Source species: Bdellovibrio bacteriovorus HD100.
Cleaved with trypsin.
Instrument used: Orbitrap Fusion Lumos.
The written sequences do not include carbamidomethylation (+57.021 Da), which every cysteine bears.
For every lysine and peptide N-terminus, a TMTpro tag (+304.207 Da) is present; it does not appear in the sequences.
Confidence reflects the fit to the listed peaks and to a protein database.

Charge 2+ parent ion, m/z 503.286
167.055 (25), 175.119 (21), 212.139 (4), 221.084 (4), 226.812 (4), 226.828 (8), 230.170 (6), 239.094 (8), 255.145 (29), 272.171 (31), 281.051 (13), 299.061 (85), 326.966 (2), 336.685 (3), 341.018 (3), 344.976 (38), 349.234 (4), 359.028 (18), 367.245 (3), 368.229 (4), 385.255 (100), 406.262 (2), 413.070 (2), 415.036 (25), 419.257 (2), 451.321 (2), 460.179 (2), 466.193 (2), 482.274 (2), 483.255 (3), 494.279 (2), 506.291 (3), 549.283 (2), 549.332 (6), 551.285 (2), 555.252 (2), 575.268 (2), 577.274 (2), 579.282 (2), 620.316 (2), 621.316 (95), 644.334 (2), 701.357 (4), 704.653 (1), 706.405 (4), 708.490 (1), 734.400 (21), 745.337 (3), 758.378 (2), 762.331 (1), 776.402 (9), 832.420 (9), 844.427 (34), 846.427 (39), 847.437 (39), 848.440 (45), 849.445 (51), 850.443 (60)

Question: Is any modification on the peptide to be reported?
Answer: No, nothing to report.

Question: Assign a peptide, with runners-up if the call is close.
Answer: GGSDIPR (prob. 99%)

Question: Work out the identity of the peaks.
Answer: 175.119 is y1, 272.171 is y2, 385.255 is y3, 644.334 is y6, 419.257 is b2, 506.291 is b3, 621.316 is b4, 734.400 is b5, 255.145 is y2-NH3, 367.245 is y3-H2O, 368.229 is y3-NH3, 482.274 is y4-H2O, 483.255 is y4-NH3, 706.405 is a5, 494.279 is precursor-H2O^2

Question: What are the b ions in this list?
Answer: b2, b3, b4 and b5.

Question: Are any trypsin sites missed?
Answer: Missed cleavages: none.